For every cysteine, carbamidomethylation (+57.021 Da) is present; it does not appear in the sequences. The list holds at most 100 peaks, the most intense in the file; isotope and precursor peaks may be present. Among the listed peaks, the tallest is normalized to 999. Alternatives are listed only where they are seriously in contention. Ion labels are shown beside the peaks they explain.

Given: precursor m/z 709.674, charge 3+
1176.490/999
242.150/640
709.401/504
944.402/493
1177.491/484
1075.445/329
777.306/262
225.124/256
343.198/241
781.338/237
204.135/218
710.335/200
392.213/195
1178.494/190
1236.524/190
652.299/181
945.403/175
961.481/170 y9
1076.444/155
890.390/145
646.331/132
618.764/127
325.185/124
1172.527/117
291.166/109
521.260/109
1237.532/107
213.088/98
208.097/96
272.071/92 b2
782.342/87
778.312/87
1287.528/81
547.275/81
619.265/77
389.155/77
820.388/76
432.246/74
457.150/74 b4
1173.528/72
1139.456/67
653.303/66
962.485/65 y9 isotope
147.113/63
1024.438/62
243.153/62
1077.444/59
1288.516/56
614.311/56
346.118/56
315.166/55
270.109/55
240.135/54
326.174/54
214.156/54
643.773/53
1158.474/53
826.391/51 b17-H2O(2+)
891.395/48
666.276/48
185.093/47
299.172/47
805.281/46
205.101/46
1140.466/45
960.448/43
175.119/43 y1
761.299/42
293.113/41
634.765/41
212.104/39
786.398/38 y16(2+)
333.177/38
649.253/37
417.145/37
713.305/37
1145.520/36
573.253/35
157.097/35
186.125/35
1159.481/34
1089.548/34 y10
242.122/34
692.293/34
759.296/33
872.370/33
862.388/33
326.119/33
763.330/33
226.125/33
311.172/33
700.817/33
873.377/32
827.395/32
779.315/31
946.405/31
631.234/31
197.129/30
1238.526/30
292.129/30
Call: [-17.0265]-QCGQVPAAATAQPPTAHGPER
Match confidence: very likely, 90%
PTMs: cyclisation to pyroglutamate on the N-terminus; Bond coverage: 6 of 20; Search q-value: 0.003; Precursor neutral mass: 2126.000 Da
Likely co-fragmented peptide: M[+15.9949]EKDEQIPDGM[+15.9949]CIDVEGK (3+), giving 147.113 -> y1, 204.135 -> y2, 333.177 -> y3, 432.246 -> y4, 547.275 -> y5, 649.253 -> b5, 777.306 -> b6, 820.388 -> y7, 890.390 -> b7, 1024.438 -> y9, 1236.524 -> y11

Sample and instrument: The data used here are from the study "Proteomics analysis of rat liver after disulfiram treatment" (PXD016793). The specimen is from Rattus norvegicus. Experimental condition: strain: Sprague-Dawley; material: liver; treatment: disulfiram; dose: 100 mg/kg body weight; medium: standard diet; time: 12 weeks. Enzyme: trypsin. Spectra were acquired by HCD fragmentation; the instrument was Q Exactive.